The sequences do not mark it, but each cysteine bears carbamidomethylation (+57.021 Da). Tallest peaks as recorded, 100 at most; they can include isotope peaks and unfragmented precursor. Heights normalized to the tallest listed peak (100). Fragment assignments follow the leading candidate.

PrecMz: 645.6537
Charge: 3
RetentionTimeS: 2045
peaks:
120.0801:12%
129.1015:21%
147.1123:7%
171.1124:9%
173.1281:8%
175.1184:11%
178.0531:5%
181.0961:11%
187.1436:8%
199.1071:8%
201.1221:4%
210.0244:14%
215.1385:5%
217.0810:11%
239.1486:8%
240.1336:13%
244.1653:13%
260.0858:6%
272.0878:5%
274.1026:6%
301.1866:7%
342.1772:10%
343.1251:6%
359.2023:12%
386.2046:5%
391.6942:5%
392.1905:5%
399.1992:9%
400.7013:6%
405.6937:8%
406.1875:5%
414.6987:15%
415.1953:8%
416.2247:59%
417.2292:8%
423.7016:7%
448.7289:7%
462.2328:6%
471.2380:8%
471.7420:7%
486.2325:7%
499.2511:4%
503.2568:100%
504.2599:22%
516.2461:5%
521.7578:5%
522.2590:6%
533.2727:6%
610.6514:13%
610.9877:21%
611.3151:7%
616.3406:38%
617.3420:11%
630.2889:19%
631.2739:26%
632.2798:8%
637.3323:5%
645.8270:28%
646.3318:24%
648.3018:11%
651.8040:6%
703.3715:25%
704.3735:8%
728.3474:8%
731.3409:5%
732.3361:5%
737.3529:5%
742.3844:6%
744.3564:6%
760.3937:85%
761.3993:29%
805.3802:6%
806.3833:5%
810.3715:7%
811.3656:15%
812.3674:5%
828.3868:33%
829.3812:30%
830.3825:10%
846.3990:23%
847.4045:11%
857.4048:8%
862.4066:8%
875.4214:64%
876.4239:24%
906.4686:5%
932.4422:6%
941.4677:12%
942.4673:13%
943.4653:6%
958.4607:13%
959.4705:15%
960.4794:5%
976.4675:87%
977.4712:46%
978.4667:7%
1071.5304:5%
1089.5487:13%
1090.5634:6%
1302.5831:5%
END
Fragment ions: b2-H2O++ (120.0801), internal PT-CO (171.1124), internal SL-CO (173.1281), y1 (175.1184), internal PT-H2O (181.0961), internal TI-CO (187.1436), internal PT (199.1071), internal SL (201.1221), internal TI (215.1385), internal TD (217.0810), b2-H2O (239.1486), b2-NH3 (240.1336), internal DGS (260.0858), internal TDG (274.1026), y3-NH3 (342.1772), y3 (359.2023), b3 (386.2046), y4-NH3 (399.1992), b7-H2O++ (414.6987), y4 (416.2247), y4 iso1 (417.2292), b7++ (423.7016), b8-H2O++ (471.2380), b8-H2O++ iso1 (471.7420), y5-NH3 (486.2325), y5 (503.2568), y5 iso1 (504.2599), b4-NH3 (516.2461), b9-H2O++ (521.7578), b9-NH3++ (522.2590), b4 (533.2727), y6 (616.3406), y6 iso1 (617.3420), b5-H2O (630.2889), b5-NH3 (631.2739), b5-NH3 iso1 (632.2798), b5 (648.3018), y7 (703.3715), y7 iso1 (704.3735), y8-H2O (742.3844), y8 (760.3937), y8 iso1 (761.3993), b7-H2O (828.3868), b7 (846.3990), b7 iso1 (847.4045), y9-H2O (857.4048), y9 (875.4214), y9 iso1 (876.4239), b8-H2O (941.4677), b8-H2O iso1 (942.4673), b8-H2O iso2 (943.4653), y10-H2O (958.4607), y10-H2O iso1 (959.4705), y10-H2O iso2 (960.4794), y10 (976.4675), y10 iso1 (977.4712), y10 iso2 (978.4667), y11-H2O (1071.5304), y11 (1089.5487), b12-NH3 (1302.5831)
Matches:
- QKEFDPTITDGSLSGPSR [99%]
Modified residues: none | Chemical formula: C82H131N23O31 | Calculated mass: 1933.9381 Da | Mass error: +0.6 ppm | Intensity explained: 74% | Cleavages seen: 13 of 17 | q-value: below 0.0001 | Protein's organism: Mus musculus | Neutral mass: 1933.939 Da

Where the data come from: Origin (species): Mus musculus. Recorded for this sample: material: keratinocytes; genotype: Cre-inducible TurboID-MAP3K1 transgenic. Proteins were subjected to digestion with trypsin. Instrument: Orbitrap Eclipse, HCD.